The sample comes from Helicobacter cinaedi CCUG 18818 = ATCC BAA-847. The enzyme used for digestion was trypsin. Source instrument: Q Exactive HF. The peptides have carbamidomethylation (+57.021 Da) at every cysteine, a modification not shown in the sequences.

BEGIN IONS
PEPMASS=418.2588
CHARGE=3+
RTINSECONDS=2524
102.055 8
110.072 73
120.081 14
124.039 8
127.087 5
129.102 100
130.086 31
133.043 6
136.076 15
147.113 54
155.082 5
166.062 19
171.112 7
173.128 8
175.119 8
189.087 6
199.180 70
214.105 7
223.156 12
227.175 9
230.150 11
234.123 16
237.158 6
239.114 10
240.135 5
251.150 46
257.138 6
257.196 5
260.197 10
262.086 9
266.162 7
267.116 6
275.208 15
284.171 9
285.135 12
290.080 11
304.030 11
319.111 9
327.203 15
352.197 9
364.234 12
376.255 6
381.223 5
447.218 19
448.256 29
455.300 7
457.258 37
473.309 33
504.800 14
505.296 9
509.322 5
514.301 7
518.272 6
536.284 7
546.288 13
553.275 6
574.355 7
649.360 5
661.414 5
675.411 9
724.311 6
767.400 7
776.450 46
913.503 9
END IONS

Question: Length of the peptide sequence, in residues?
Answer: Residue count: 11.

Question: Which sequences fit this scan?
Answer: LIIHTTTPTKK
Probability: 0.99

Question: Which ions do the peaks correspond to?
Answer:
110.072  Imm-H
129.102  y1-18
130.086  y1-17
147.113  y1
199.180  a2
223.156  internal IH-28
227.175  b2
230.150  internal TK
237.158  y4(2+)
239.114  internal HT
251.150  internal IH
257.196  y2-18
275.208  y2
327.203  internal PTK
352.197  internal IHT
364.234  internal IIH
376.255  y3
448.256  y8-18(2+)
455.300  y4-18
457.258  y8(2+)
473.309  y4
504.800  y9-18(2+)
574.355  y5
776.450  y7
913.503  y8